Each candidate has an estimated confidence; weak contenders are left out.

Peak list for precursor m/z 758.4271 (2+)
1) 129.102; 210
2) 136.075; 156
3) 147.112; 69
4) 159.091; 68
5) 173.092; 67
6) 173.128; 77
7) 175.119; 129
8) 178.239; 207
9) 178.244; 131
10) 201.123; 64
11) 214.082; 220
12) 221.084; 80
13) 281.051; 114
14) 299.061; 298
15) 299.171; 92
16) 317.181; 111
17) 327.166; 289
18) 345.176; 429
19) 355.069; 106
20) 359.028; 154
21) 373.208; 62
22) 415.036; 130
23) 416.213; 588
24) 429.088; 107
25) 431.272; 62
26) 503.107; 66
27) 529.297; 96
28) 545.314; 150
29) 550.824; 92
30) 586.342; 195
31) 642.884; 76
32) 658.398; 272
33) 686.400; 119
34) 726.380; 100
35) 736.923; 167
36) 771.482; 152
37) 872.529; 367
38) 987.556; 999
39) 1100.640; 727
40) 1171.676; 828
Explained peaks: 175.119 y1, 431.272 y3, 545.314 y4, 658.398 y5, 771.482 y6, 872.529 y7, 987.556 y8, 1100.640 y9, 550.824 y9++, 1171.676 y10, 586.342 y10++, 642.884 y11++, 686.400 y12++, 345.176 b3, 416.213 b4, 529.297 b5, 214.082 b2-H2O, 327.166 b3-H2O, 317.181 a3, 173.128 internal SI-CO, 201.123 internal SI
Suggested sequence: (+43.01)-TSIAIDTIINQKR
Probability correct: 90%
Elemental formula: C64H114N20O22
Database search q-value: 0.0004
Protein: ATP synthase F(1) complex subunit alpha, mitochondrial (ATP5F1A, P25705)
Location: 219-231
Precursor neutral mass: 1514.840 Da

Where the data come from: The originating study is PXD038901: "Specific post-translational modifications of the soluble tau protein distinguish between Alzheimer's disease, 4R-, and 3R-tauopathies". Species of origin: Homo sapiens. Sample details: material: post mortem brain cortex. The peptides result from digestion with trypsin. Fragmentation: HCD; instrument: Orbitrap Fusion Lumos.